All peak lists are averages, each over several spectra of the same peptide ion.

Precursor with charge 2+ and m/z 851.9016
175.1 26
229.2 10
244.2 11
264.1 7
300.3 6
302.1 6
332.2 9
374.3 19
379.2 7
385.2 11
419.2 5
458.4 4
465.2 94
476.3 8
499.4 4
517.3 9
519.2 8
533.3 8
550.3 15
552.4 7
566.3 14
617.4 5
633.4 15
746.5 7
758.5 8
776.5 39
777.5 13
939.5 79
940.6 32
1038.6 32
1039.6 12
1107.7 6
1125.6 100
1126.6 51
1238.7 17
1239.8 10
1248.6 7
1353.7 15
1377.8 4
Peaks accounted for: 374.3 = y3 +LNK, 776.5 = y6 +WDT, 939.5 = y7 +Y, 1038.6 = y8 +V, 1125.6 = y9 +S, 1238.7 = y10 +I, 1353.7 = y11 +D, 465.2 = b4, 244.2 = y2-NH3, 458.4 = y4-NH3, 758.5 = y6-H2O, 1107.7 = y9-H2O, 332.2 = b3-H2O, 746.5 = b7-H2O, 175.1 = a2, 550.3 = a5, 777.5 = y6 isotope, 940.6 = y7 isotope, 1039.6 = y8 isotope, 1126.6 = y9 isotope, 1239.8 = y10 isotope
Sequences that fit:
#1 SDFDISVYWDTLNK | 0.99
Mods: none
Monoisotopic mass: 1701.7886 Da
Intensity explained: 81%
Bonds covered: 7 of 13
Order taken from the database: S1-F3, W9-T11, L12-K14

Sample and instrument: The sample under study is from Zea mays. The method of fragmentation was HCD. Fragment masses are of low resolution, good to about 0.5 m/z.